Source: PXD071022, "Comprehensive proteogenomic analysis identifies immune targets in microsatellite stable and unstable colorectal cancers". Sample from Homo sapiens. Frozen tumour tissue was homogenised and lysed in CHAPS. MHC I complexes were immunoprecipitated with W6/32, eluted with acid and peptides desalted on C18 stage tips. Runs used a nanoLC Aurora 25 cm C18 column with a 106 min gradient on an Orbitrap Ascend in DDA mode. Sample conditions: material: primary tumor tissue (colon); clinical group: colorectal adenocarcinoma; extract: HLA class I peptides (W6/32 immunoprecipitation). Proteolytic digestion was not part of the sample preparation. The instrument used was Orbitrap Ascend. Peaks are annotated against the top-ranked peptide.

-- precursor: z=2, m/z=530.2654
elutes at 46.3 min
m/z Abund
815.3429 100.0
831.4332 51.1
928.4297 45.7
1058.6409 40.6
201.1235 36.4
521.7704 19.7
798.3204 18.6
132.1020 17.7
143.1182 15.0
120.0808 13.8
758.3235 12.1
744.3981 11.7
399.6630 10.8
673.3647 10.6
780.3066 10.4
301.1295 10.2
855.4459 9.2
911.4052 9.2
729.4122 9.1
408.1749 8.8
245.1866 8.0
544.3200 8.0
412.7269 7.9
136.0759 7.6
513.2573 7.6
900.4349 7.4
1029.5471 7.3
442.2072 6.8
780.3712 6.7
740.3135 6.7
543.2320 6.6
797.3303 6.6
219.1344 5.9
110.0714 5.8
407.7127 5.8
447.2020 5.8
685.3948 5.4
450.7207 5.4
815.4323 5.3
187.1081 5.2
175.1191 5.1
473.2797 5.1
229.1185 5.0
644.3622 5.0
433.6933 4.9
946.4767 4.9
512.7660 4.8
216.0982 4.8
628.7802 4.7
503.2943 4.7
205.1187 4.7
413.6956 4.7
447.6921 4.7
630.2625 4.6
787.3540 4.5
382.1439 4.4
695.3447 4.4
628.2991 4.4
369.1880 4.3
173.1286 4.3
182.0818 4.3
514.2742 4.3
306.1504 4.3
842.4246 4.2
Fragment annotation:
* 132.1020 = y1
* 245.1866 = y2
* 301.1295 = b2
* 543.2320 = b4
* 630.2625 = b5
* 758.3235 = b6
* 815.3429 = b7
* 408.1749 = b7++
* 928.4297 = b8
* 740.3135 = b6-H2O
* 797.3303 = b7-H2O
* 798.3204 = b7-NH3
* 399.6630 = b7-NH3++
* 911.4052 = b8-NH3
* 787.3540 = a7
* 900.4349 = a8
* 110.0714 = Imm-H
* 136.0759 = Imm-Y
Potential peptides:
#1 YHNQSQGLL - confident
Modifications: none; Bond coverage: 6 of 8; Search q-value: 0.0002; From protein: Eukaryotic translation initiation factor 4 gamma 2 (EIF4G2, P78344); Protein's organism: Homo sapiens; Precursor neutral mass: 1058.516 Da